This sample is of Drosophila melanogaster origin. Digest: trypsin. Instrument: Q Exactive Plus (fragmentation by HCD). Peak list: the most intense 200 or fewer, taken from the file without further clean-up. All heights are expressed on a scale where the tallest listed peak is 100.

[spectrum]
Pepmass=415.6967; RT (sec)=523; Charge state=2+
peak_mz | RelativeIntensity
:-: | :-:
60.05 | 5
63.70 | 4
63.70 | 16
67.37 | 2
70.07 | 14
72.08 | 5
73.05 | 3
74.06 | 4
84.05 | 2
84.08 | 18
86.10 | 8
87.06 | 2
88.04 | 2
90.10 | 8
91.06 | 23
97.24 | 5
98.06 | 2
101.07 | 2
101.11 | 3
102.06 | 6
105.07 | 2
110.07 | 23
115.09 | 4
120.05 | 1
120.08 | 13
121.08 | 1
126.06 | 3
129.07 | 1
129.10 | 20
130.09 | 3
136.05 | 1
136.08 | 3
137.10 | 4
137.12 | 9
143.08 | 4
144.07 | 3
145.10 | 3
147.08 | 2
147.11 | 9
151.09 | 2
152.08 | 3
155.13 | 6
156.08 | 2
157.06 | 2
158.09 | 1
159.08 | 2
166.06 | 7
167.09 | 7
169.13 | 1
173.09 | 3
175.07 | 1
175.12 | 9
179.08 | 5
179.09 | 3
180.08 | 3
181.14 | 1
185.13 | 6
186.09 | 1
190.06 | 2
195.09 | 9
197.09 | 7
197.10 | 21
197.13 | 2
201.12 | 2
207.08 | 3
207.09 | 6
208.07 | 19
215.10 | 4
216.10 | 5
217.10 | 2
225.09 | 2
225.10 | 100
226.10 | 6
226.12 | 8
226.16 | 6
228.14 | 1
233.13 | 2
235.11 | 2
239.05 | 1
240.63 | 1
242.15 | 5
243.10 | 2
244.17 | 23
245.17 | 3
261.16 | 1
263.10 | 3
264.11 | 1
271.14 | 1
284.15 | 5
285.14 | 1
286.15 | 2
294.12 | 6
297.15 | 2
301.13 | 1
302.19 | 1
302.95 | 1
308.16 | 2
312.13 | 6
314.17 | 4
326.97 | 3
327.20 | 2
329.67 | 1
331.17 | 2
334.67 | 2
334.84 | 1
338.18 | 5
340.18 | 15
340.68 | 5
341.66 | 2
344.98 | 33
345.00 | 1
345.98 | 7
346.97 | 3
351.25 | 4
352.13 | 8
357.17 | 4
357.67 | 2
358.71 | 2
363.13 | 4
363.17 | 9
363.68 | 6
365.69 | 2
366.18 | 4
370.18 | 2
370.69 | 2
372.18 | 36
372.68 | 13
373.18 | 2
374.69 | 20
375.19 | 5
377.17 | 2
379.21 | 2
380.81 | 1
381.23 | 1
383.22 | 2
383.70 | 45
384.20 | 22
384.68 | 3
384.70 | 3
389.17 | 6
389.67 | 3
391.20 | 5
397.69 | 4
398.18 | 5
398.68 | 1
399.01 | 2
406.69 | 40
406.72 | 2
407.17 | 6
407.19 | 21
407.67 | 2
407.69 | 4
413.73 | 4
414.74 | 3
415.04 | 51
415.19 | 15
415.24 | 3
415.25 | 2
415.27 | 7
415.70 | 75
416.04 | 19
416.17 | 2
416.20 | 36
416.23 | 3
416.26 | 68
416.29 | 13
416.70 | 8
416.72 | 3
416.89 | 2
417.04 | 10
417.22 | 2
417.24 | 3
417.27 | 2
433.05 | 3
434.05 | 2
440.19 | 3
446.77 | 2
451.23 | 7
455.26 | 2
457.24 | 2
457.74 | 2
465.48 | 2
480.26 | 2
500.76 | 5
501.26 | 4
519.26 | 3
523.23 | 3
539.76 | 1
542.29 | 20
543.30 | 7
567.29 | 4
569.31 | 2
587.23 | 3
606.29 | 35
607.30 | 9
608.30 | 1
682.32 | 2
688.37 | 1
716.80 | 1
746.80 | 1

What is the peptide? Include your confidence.
SHSQM[Oxidation]PK 99%

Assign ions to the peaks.
| m/z | ion |
|---|---|
| 225.10 | b2 |
| 415.70 | p 2+ |
| 383.70 | p-CH4SO 2+ |
| 406.69 | p-H2O 2+ |
| 416.20 | p 2+ M+1 |
| 372.18 | y6 2+ |
| 606.29 | y5 |
| 110.07 | imm(H) |
| 244.17 | y2 |
| 384.20 | p-CH4SO 2+ M+1 |
| 197.10 | a2 |
| 407.19 | p-H2O 2+ M+1 |
| 129.10 | y1-H2O |
| 542.29 | y5-CH4SO |
| 84.08 | imm(K-NH3) |
| 340.18 | y6-CH4SO 2+ |
| 70.07 | imm(P) |
| 372.68 | y6 2+ M+1 |
| 607.30 | y5 M+1 |
| 147.11 | y1 |
| 363.17 | y6-H2O 2+ |
| 543.30 | y5-CH4SO M+1 |
| 226.16 | y2-H2O |
| 363.68 | y6-H2O 2+ M+1 |
| 207.09 | b2-H2O |
| 226.10 | b2 M+1 |
| 312.13 | b3 |
| 294.12 | b5 2+ |
| 391.20 | y3 |
| 340.68 | y6-CH4SO 2+ M+1 |
| 60.05 | a1 |
| 407.69 | p-H2O 2+ M+2 |
| 363.13 | int. SQM[Oxidation] |
| 384.70 | p-CH4SO 2+ M+2 |
| 440.19 | b4 |
| 587.23 | b5 |
| 245.17 | y2 M+1 |
| 519.26 | y4 |
| 523.23 | b5-CH4SO |
| 101.11 | imm(K) |
| 130.09 | y1-NH3 |
| 84.05 | imm(Q-NH3) |
| 373.18 | y6 2+ M+2 |
| 101.07 | imm(Q) |
| 455.26 | y4-CH4SO |
| 327.20 | y3-CH4SO |
| 608.30 | y5 M+2 |

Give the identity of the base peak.
m/z 225.10 represents b2, namely the first 2 residues (SH), charge 1+.

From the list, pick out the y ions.
y1, y2, y3, y4, y5 and y6.